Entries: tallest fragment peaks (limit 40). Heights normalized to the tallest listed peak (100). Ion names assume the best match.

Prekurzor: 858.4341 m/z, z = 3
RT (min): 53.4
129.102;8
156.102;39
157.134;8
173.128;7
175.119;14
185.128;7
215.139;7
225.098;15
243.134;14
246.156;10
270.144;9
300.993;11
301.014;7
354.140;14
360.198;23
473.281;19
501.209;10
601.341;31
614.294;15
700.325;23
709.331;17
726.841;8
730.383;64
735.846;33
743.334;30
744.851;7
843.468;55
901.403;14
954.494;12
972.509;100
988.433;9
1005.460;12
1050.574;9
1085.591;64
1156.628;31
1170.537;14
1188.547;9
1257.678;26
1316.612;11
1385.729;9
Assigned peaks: 157.13 AI-CO internal, 175.12 y1, 185.13 AI internal, 215.14 LE-CO internal, 225.10 b2, 243.13 LE internal, 246.16 y2, 354.14 b3, 360.20 y3, 473.28 y4, 501.21 b4, 601.34 y5, 614.29 b5, 700.33 b12-H2O++, 709.33 b12++, 730.38 y6, 735.85 b13-H2O++, 743.33 b6, 744.85 b13++, 843.47 y7, 901.40 b8, 954.49 y8-H2O, 972.51 y8, 988.43 b9, 1085.59 y9, 1156.63 y10, 1170.54 b10-H2O, 1188.55 b10, 1257.68 y11, 1316.61 b11, 1385.73 y12
Match: SHEFLEGTSK[+72.0211]QTAIEIEQLNAR 90%
Chemical formula: C110H177N31O40; Mass error: +1.4 ppm; Explained intensity: 87%; From protein: Paramyosin (LOC113210410, A0A9C6TY76); Protein positions: 310-331; Neutral mass: 2572.280 Da; Order not fixed by the main ion series: S1-H2, G7-T8

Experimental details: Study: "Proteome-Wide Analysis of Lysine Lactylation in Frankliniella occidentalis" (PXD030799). Sample from Frankliniella sp. BIOUG14947-G11. Recorded for this sample: material: whole insect; extract: anti-lactyllysine immunoaffinity enrichment. Cleavage enzyme: trypsin. Instrument used: Q Exactive HF. Fragmentation used: HCD.